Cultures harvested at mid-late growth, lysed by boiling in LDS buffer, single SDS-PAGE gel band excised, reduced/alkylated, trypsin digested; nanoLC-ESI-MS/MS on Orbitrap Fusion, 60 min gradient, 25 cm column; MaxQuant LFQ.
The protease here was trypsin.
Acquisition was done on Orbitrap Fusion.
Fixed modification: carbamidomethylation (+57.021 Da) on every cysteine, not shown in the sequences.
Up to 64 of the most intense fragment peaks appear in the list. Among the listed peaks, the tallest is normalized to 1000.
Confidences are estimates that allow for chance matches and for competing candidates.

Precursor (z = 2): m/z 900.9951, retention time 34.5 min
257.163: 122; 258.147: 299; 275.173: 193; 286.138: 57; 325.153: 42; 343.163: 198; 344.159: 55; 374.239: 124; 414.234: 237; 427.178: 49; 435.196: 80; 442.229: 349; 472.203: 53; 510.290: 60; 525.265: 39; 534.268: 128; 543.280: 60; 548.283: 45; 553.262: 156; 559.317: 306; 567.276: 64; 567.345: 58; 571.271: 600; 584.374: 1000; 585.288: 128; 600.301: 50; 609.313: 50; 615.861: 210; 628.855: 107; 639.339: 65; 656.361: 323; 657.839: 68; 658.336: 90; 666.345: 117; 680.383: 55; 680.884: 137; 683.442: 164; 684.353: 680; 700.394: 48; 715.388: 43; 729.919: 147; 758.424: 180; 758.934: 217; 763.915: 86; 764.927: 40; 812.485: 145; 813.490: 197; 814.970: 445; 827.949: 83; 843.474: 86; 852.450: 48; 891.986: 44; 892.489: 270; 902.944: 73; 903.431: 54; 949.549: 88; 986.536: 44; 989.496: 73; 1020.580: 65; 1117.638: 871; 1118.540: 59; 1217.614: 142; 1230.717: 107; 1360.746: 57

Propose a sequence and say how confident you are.
GDLGVELPAHEVPLVQK, probability 99%

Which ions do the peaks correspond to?
y5+ = 584.37; y10+ = 1117.64; b7+ = 684.35; b6+ = 571.27; y15++ = 814.97; b5+ = 442.23; a7+ = 656.36; y10++ = 559.32; a3+ = 258.15; parent-NH3++ = 892.49; a5+ = 414.23; y11++ = 615.86; b4+ = 343.16; y2+ = 275.17; y14++ = 758.42; y6+ = 683.44; b6-H2O+ = 553.26; y13++ = 729.92; y7+ = 812.49; b12+ = 1217.61; internal PAHEV = 534.27; y3+ = 374.24; b7-H2O+ = 666.35; y11+ = 1230.72; b13++ isotope = 658.34; y8+ = 949.55; b15++ = 763.92; b16++ = 827.95; internal PAHE = 435.20; b10+ = 989.50; b13++ = 657.84; y9+ = 1020.58; a6+ = 543.28; b11+ = 1118.54; y5-NH3+ = 567.35; b3+ = 286.14; y12++ = 680.38; b12++ = 609.31; b12-H2O++ = 600.30; b9+ = 852.45; parent-H2O++ = 891.99; b4-H2O+ = 325.15